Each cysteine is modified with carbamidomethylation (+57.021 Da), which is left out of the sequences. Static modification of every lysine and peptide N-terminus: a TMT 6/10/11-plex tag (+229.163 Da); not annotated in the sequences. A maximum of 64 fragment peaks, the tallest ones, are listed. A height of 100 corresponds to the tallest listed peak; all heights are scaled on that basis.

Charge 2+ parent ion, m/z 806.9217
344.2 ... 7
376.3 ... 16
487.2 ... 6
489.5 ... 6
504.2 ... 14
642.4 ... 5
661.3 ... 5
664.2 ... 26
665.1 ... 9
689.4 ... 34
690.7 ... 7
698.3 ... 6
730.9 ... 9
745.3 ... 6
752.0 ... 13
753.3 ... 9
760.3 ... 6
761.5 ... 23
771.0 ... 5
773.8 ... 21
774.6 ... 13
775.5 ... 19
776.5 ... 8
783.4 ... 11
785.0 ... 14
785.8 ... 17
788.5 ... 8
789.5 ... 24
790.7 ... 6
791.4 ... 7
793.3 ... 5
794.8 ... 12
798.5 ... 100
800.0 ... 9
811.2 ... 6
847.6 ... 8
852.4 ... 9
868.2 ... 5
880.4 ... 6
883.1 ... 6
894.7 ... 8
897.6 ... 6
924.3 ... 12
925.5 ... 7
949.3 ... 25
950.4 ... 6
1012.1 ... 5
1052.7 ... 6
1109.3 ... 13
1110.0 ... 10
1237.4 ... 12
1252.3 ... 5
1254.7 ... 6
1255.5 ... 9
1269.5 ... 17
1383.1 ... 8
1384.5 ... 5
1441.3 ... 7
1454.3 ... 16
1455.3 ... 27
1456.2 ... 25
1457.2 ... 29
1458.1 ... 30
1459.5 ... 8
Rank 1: NCGQLFCQK - 99%
Mods: only the fixed ones; Formula: C63[13C]8H115N17[15N]2O19S2; Monoisotopic mass: 1611.8267 Da; Error: +1.3 ppm; Share of listed intensity explained: 25%; Bonds covered: 5 of 8; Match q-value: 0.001; Stretches of unproven order: C2-Q4, C7-Q8
Ion assignments:
344.2 ... 7 = b1
376.3 ... 16 = y1
487.2 ... 6 = ?
489.5 ... 6 = ?
504.2 ... 14 = y2 or b2
642.4 ... 5 = ?
661.3 ... 5 = ?
664.2 ... 26 = y3
665.1 ... 9 = y3 iso1
689.4 ... 34 = b4
690.7 ... 7 = ?
698.3 ... 6 = ?
730.9 ... 9 = ?
745.3 ... 6 = ?
752.0 ... 13 = ?
753.3 ... 9 = ?
760.3 ... 6 = ?
761.5 ... 23 = ?
771.0 ... 5 = ?
773.8 ... 21 = ?
774.6 ... 13 = ?
775.5 ... 19 = ?
776.5 ... 8 = ?
783.4 ... 11 = ?
785.0 ... 14 = ?
785.8 ... 17 = ?
788.5 ... 8 = ?
789.5 ... 24 = ?
790.7 ... 6 = ?
791.4 ... 7 = ?
793.3 ... 5 = y4-H2O
794.8 ... 12 = ?
798.5 ... 100 = ?
800.0 ... 9 = ?
811.2 ... 6 = y4
847.6 ... 8 = ?
852.4 ... 9 = ?
868.2 ... 5 = ?
880.4 ... 6 = ?
883.1 ... 6 = ?
894.7 ... 8 = ?
897.6 ... 6 = ?
924.3 ... 12 = y5
925.5 ... 7 = y5 iso1
949.3 ... 25 = b6
950.4 ... 6 = b6 iso1
1012.1 ... 5 = ?
1052.7 ... 6 = ?
1109.3 ... 13 = b7 or y7
1110.0 ... 10 = ?
1237.4 ... 12 = b8
1252.3 ... 5 = ?
1254.7 ... 6 = ?
1255.5 ... 9 = ?
1269.5 ... 17 = y8
1383.1 ... 8 = ?
1384.5 ... 5 = ?
1441.3 ... 7 = ?
1454.3 ... 16 = ?
1455.3 ... 27 = ?
1456.2 ... 25 = ?
1457.2 ... 29 = ?
1458.1 ... 30 = ?
1459.5 ... 8 = ?

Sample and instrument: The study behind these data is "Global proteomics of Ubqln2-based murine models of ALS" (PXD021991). Organisms in this study: Homo sapiens and Mus musculus. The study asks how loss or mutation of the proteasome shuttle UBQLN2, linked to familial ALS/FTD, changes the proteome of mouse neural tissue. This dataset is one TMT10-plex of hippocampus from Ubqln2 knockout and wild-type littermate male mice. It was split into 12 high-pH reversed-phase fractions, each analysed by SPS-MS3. Sample conditions: material: hippocampus; tmt channels: Ubqln2 knockout and wild type littermates mixed; method: TMT10-plex SPS-MS3, Orbitrap Fusion; fraction: 12. The digest was prepared with trypsin. These are CID spectra. The fragment scans are low resolution (about ±0.5 m/z).